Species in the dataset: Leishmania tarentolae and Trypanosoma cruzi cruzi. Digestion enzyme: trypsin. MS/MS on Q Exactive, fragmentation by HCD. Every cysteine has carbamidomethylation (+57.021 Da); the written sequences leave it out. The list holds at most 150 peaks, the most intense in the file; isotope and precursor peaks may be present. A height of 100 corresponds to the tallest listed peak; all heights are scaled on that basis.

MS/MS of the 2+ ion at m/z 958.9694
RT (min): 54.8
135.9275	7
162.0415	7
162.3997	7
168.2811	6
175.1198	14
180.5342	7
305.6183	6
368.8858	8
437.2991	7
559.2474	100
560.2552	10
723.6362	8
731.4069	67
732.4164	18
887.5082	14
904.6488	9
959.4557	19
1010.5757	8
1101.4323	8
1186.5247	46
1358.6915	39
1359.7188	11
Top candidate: REASDPGSATVDPSTATVR
P(correct): 60%
Alternative assignments: another sequence or form 40%
Measured neutral mass: 1915.924 Da
Fragment annotation:
175.1198,y1
731.4069,y7
1358.6915,y14
559.2474,b5
1186.5247,b12
560.2552,b5 isotope
732.4164,y7 isotope